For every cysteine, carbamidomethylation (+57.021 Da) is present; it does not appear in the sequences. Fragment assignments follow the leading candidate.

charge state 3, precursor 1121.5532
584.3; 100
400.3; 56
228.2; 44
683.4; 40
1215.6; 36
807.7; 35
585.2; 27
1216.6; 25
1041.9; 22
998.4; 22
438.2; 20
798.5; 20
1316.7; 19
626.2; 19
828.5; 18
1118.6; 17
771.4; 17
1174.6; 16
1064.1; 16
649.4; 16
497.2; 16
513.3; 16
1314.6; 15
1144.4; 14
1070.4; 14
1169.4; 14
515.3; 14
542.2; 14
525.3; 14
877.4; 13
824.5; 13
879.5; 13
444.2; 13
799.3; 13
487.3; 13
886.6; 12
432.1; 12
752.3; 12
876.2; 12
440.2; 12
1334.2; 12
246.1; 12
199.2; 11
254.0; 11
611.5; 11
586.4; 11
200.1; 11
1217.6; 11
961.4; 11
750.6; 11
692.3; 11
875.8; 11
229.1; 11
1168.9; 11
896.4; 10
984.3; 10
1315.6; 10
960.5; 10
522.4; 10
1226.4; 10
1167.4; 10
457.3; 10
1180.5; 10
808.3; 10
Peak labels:
* 246.1 = y2
* 400.3 = y4
* 487.3 = y5
* 584.3 = y6
* 683.4 = y7
* 798.5 = y8
* 998.4 = y10
* 1215.6 = y12
* 1314.6 = y13
* 542.2 = b5
* 525.3 = b5-NH3
* 228.2 = b2 or y2-H2O
* 585.2 = y6 M+1
* 1216.6 = y12 M+1
* 1315.6 = y13 M+1
Suggested sequence: VQTNVEVALSM[+15.9949]YDKDPEIVGCSIDVPSPGVK (0.90)
Theoretical neutral mass: 3361.6422 Da
Intensity explained: 40%
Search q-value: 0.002
Order taken from the database: V1-V5, E6-I18, G20-C21, S22-I23, P28-G29, V30-K31

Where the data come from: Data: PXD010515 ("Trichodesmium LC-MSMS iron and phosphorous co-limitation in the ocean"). The sample comes from Trichodesmium erythraeum IMS101. Recorded for this sample: strain: IMS101. The protease here was trypsin. MS used: Orbitrap Fusion. Fragment m/z values are accurate only to about 0.5.